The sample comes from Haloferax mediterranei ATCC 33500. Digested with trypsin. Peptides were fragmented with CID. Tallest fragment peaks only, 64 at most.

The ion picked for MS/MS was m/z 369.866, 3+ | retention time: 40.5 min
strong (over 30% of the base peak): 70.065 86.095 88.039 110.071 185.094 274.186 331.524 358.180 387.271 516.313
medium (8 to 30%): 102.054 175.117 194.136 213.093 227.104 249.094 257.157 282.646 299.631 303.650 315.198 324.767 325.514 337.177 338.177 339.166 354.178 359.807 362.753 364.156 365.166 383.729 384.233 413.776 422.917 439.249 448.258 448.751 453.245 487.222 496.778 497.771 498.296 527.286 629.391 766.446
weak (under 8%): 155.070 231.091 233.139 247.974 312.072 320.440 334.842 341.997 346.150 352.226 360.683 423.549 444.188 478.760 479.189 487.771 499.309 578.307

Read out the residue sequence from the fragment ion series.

In neutral form, the 3+ precursor at m/z 369.866 has a mass of 1106.576 Da.

y ions, from the C-terminus, starting at water plus a proton (19.018):
y1 175.117: +156.099 = R
y2 274.186: +99.069 = V
y3 387.271: +113.085 = L/I
y4 516.313: +129.042 = E
y5 629.391: +113.078 = L/I
y6 766.446: +137.055 = H
What remains between the final y ion and the whole peptide (MH+)? 341.14 = unidentified residues

The steps fix [341.14 Da]HLELVR, where a mass stands for residues that they leave open. Read L as L or I.

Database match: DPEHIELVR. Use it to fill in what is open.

DPE accounts for the 341.14 gap (calc. 341.122).
Calculated mass 1106.572 Da; observed 1106.576 Da.

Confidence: 0.99
Marked peaks:
- imm. P, 70.065
- imm. L/I, 86.095
- a1, 88.039
- imm. E, 102.054
- imm. H, 110.071
- y1, 175.117
- a2, 185.094
- y3^2, 194.136
- b4-H2O^2, 231.091
- y2-NH3, 257.157
- y2, 274.186
- y5^2, 315.198
- int. PEH-H2O, 346.150
- int. PEH, 364.156
- y6^2, 383.729
- y3, 387.271
- y7-H2O^2, 439.249
- y7^2, 448.258
- b4, 479.189
- y8-H2O^2, 487.771
- y8^2, 496.778
- y4-H2O, 498.296
- y4, 516.313
- y5, 629.391
- y6, 766.446